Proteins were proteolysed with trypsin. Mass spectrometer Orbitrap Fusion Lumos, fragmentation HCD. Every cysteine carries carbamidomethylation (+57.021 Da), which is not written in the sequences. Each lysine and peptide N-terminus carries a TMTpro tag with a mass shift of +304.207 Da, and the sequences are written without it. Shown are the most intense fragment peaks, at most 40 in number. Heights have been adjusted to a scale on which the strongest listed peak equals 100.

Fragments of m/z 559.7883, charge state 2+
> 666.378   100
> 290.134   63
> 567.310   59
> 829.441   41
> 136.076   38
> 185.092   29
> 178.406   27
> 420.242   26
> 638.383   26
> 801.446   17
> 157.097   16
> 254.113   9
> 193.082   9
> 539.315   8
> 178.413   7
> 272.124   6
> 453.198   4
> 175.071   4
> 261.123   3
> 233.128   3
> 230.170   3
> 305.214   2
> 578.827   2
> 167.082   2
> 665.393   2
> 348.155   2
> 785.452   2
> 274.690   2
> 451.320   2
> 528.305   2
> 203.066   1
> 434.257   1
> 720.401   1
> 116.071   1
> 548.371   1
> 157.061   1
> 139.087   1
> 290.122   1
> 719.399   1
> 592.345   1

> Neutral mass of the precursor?
With 1.00728 as the proton mass, (m/z − 1.00728) × 2 = 1117.562 Da.

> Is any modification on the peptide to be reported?
No, nothing to report.

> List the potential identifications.
DFVYPSS
Chance of being right: 0.95
Competing matches: none found

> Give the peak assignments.
y2 at 193.082; y3 at 290.134; y4 at 453.198; b1 at 420.242; b2 at 567.310; b3 at 666.378; b4 at 829.441; y2-H2O at 175.071; y3-H2O at 272.124; a2 at 539.315; a3 at 638.383; a4 at 801.446; int PS-CO at 157.097; int PS-H2O at 167.082; int PS at 185.092; int YP-CO at 233.128; int YP at 261.123; int YPS at 348.155; immonium Y at 136.076; whole tag at 305.214

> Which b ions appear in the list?
b1, b2, b3 and b4.

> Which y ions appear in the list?
y2, y3 and y4.

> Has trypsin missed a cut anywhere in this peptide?
None were missed.